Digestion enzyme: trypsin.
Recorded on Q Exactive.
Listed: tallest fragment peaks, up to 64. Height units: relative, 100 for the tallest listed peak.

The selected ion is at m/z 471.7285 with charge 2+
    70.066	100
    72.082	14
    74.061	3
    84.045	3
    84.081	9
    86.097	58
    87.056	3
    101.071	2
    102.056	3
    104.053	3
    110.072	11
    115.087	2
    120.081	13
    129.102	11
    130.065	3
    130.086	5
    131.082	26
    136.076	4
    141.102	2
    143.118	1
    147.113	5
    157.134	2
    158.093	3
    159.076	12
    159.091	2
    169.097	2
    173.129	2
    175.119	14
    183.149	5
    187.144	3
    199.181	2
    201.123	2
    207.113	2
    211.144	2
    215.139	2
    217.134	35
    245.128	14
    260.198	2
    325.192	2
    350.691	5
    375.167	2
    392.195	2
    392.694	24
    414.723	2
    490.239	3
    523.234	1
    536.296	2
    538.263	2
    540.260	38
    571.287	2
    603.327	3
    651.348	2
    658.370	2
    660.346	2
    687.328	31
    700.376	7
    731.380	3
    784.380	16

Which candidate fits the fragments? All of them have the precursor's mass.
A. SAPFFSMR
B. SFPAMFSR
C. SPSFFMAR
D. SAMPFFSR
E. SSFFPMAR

Choice A (SAPFFSMR). Matched ions (b and y): 6 for A, 2 for B, 1 for C, 4 for D and 1 for E.

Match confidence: 99%
Fragment ions:
175.119: y1 +R
540.260: y4 +FSM
687.328: y5 +F
784.380: y6 +P
392.694: y6^2
159.076: b2 +SA
158.093: y1-NH3
523.234: y4-NH3
131.082: a2
141.102: int(AP-CO)
169.097: int(AP)
217.134: int(PF-CO)
245.128: int(PF)
392.195: int(PFF)
70.066: Imm-P
104.053: Imm-M
120.081: Imm-F